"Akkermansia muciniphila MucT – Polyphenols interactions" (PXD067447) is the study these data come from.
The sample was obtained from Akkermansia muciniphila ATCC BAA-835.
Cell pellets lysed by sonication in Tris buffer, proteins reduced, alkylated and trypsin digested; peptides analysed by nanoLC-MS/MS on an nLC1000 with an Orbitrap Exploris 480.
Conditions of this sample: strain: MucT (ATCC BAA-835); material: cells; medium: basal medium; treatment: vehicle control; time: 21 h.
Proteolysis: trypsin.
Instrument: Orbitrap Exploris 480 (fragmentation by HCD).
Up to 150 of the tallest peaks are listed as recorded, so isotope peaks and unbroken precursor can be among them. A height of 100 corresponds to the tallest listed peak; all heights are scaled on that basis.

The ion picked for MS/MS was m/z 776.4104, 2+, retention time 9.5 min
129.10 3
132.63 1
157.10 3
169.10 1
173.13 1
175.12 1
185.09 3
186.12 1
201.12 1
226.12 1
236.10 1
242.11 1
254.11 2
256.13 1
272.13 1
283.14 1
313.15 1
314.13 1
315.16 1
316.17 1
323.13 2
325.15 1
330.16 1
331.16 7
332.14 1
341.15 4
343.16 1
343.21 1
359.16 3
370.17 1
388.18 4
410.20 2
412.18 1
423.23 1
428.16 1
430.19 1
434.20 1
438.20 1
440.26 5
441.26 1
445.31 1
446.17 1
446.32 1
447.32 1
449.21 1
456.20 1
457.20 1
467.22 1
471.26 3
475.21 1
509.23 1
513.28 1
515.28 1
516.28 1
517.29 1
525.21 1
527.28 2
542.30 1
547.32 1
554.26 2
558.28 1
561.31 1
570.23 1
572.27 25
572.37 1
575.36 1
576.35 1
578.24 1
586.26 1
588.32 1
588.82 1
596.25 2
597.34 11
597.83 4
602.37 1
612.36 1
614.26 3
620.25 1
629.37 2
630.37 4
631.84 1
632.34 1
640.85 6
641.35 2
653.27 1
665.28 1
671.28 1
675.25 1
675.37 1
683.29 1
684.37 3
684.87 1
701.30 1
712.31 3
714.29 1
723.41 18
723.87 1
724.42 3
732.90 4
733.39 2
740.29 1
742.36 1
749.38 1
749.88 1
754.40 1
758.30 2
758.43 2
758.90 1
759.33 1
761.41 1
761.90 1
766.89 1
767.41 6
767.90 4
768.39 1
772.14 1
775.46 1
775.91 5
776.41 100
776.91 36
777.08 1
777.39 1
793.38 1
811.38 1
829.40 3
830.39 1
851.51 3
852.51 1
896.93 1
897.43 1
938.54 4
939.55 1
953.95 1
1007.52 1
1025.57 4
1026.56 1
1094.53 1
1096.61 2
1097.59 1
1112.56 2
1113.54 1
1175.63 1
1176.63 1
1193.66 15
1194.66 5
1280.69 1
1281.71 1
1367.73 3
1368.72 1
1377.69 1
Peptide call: SPSSPASSKPVSPPAR (0.99)
Molecular formula: C66H110N20O23
Calculated monoisotopic mass: 1550.8053 Da
Share of listed intensity explained: 71%
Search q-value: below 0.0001
Precursor neutral mass: 1550.806 Da
Order taken from the database: P10-S12, P14-A15
Matched peaks: {"776.41": "prec++", "776.91": "prec++ M+1", "723.41": "y7", "1193.66": "y12", "597.34": "y12++", "331.16": "a4", "767.41": "prec-H2O++", "640.85": "y13++", "440.26": "y4", "1194.66": "y12 M+1", "597.83": "y12++ M+1", "1025.57": "y10", "732.90": "y15++", "767.90": "prec-H2O++ M+1", "341.15": "b4-H2O", "938.54": "y9", "684.37": "y14++", "724.42": "y7 M+1", "471.26": "internal PASSK", "851.51": "y8", "359.16": "b4", "1367.73": "y14", "829.40": "b9", "185.09": "b2", "157.10": "a2", "254.11": "b3-H2O", "1096.61": "y11", "641.35": "y13++ M+1", "1112.56": "b12", "733.39": "y15++ M+1", "1280.69": "y13", "684.87": "y14++ M+1", "175.12": "y1", "1026.56": "y10 M+1", "631.84": "y13-H2O++", "272.13": "b3", "169.10": "internal PA", "939.55": "y9 M+1", "509.23": "b6-H2O", "513.28": "y10++", "1377.69": "b15", "423.23": "y4-NH3", "343.21": "y3", "438.20": "b5-H2O", "456.20": "b5", "1007.52": "b11-H2O"}